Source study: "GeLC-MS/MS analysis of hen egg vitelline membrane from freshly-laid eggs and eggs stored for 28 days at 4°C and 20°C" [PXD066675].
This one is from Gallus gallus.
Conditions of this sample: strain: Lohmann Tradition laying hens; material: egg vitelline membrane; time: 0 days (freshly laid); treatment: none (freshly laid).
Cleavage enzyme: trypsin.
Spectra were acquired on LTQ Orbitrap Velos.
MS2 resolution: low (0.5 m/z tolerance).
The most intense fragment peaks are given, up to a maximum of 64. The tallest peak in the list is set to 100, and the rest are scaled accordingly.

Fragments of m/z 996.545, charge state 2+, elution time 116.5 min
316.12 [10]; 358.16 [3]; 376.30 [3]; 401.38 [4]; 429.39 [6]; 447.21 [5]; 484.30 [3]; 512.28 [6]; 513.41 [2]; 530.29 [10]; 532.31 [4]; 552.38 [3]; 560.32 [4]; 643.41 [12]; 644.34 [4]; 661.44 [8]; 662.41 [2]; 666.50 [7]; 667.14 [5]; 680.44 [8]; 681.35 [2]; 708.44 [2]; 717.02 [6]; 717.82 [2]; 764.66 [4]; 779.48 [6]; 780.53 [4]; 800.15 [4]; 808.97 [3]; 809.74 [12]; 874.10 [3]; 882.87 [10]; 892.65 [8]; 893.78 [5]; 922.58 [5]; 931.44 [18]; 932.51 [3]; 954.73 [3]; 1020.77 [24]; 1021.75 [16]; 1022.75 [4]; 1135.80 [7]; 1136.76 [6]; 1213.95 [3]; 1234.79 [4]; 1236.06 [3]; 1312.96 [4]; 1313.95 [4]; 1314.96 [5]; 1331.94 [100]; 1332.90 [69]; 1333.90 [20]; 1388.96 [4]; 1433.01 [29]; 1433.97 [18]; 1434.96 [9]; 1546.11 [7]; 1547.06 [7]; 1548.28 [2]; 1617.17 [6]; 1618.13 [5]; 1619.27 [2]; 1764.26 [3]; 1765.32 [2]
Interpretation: MPFALTPVDKLVQFMVR
Est. probability: 0.99
Competing matches: -
Matched intensity: 77%
Bond coverage: 13 of 16
Neutral mass: 1991.075 Da
Order not shown by the fragments: F14-R17
Marked peaks: 1331.94 y11, 1332.90 y11+i, 1433.01 y12, 1020.77 y8, 931.44 y16²⁺, 1433.97 y12+i, 1021.75 y8+i, 643.41 b6-H2O, 882.87 y15²⁺, 680.44 y5, 661.44 b6, 892.65 y7, 1135.80 y9, 1547.06 y13+i, 666.50 y11²⁺, 1546.11 y13, 1617.17 y14, 429.39 b4-H2O, 779.48 y6, 717.02 y12²⁺, 1136.76 y9+i, 1618.13 y14+i, 447.21 b4, 1314.96 y11-NH3, 893.78 y7+i, 1313.95 y11-H2O, 532.31 a5, 560.32 b5, 644.34 b6-H2O+i, 1312.96 b12, 1234.79 y10, 954.73 b9-H2O, 376.30 b3, 358.16 b3-H2O, 1213.95 b11, 552.38 y4, 1764.26 y15, 1765.32 y15+i, 681.35 y5+i